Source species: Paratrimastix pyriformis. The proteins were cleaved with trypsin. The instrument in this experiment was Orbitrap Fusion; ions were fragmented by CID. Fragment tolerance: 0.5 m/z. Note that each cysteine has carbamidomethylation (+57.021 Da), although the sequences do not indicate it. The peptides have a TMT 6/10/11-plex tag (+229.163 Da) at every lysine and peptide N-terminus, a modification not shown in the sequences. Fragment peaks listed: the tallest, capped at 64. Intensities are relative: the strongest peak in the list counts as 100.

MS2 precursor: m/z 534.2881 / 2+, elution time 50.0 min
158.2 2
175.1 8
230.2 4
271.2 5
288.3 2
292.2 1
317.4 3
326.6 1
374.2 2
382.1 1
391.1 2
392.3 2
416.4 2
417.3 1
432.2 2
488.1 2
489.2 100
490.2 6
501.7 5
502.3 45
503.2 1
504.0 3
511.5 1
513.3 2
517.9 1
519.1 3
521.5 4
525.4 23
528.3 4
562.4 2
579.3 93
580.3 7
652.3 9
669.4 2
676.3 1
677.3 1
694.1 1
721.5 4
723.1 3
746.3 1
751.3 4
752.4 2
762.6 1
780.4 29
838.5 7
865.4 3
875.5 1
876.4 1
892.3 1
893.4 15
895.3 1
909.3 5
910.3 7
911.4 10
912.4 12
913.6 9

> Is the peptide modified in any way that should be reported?
Nope.

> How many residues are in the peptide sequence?
Number of residues: 7.

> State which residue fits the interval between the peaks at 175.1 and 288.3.
Spacing 113.2 -> leucine or isoleucine (L/I), residue mass 113.1.

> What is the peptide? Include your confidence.
SGDYQLR 99%

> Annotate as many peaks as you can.
175.1: y1; 288.3: y2; 579.3: y4; 751.3: y6; 489.2: b3; 652.3: b4; 780.4: b5; 893.4: b6; 271.2: y2-NH3; 865.4: a6; 525.4: prec-H2O++; 490.2: b3 isotope; 580.3: y4 isotope